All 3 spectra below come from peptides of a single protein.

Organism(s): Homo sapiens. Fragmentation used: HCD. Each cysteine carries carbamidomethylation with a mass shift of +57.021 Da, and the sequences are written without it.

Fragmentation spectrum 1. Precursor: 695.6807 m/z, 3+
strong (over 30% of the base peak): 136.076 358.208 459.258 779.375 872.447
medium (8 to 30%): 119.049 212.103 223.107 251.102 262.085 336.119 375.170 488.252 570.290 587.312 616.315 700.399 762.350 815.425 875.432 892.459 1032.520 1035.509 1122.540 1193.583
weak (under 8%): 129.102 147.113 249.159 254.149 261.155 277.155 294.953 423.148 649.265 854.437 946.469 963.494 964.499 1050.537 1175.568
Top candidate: M[+15.9949]NLIQYIASYGDLQTPNK
Match confidence: 99%
Interpreted peaks: 129.102 y1-H2O, 136.076 imm Y, 147.113 y1, 212.103 PN internal, 223.107 SY-CO internal, 249.159 YI-CO internal, 251.102 SY internal, 261.155 y2, 262.085 b2, 277.155 YI internal, 336.119 YGD internal, 358.208 y3, 375.170 b3, 423.148 SYGD internal, 459.258 y4, 488.252 b4, 570.290 y5-NH3, 587.312 y5, 616.315 b5, 700.399 y6, 762.350 b6-NH3, 779.375 b6, 815.425 y7, 854.437 y8-H2O, 872.447 y8, 875.432 b7-NH3, 892.459 b7, 946.469 b8-NH3, 963.494 b8, 964.499 b8+i, 1032.520 b9-H2O, 1035.509 y9, 1050.537 b9, 1122.540 y10, 1175.568 y11-H2O, 1193.583 y11

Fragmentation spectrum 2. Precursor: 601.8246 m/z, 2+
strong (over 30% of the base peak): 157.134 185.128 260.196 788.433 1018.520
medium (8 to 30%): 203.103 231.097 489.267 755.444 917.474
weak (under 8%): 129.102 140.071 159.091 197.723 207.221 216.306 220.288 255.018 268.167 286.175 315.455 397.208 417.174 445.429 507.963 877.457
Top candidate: AITEWLNDIK
Match confidence: 99%
Interpreted peaks: 129.102 y1-H2O, 157.134 a2, 159.091 imm W, 185.128 b2, 203.103 TE-CO internal, 231.097 TE internal, 260.196 y2, 268.167 b3-H2O, 286.175 b3, 397.208 b4-H2O, 417.174 TEW internal, 489.267 y4, 788.433 y6, 917.474 y7, 1018.520 y8

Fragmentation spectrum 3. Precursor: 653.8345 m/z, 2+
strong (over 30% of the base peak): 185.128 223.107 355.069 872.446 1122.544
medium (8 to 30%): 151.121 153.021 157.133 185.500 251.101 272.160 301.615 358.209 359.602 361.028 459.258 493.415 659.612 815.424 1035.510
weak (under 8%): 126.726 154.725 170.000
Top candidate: IASYGDLQTPNK
Match confidence: 99%
Interpreted peaks: 157.133 a2, 185.128 b2, 223.107 SY-CO internal, 251.101 SY internal, 272.160 b3, 358.209 y3, 459.258 y4, 815.424 y7, 872.446 y8, 1035.510 y9, 1122.544 y10

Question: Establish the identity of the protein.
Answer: Autophagy-related protein 2 homolog B (ATG2B, Q96BY7).